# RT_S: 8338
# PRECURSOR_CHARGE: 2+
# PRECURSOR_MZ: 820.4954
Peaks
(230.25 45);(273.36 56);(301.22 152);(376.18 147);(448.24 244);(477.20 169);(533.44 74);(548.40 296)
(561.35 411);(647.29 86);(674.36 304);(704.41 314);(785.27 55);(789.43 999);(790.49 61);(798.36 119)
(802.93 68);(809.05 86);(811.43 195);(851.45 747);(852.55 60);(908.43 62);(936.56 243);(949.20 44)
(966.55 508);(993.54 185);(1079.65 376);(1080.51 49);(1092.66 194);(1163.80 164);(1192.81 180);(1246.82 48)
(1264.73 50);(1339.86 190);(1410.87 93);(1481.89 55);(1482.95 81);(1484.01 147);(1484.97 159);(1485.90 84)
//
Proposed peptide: (tmt)-AFLIDFGVATK(tmt) - confident, 99%
Mods: a TMT 6/10/11-plex tag on the N-terminus and a TMT 6/10/11-plex tag on K11 | Molecular formula: C73[13C]8H128N14[15N]2O19 | Mass error: +0.7 ppm | Cleavages seen: 10 of 10 | Observed mass: 1638.976 Da | Order not fixed by the main ion series: none
What each peak is: {"376.18": "y1", "477.20": "y2", "548.40": "y3", "647.29": "y4", "704.41": "y5", "851.45": "y6", "966.55": "y7", "1079.65": "y8", "1192.81": "y9", "1339.86": "y10", "301.22": "b1", "448.24": "b2", "561.35": "b3", "674.36": "b4", "789.43": "b5", "936.56": "b6", "993.54": "b7", "1092.66": "b8", "1163.80": "b9", "1264.73": "b10", "1246.82": "b10-H2O", "273.36": "a1", "533.44": "a3", "811.43": "prec-H2O++", "790.49": "b5 13C", "852.55": "y6 13C", "1080.51": "y8 13C"}

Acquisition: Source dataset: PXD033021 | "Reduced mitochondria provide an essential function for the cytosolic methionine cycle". Organism: Paratrimastix pyriformis. Recorded for this sample: material: cells; tmt channels: differential centrifugation subcellular fractions (LOPIT). Protease for the digest: trypsin. The instrument was Orbitrap Fusion, and the fragmentation method was CID. Low-resolution MS/MS; allow 0.5 m/z on fragment masses.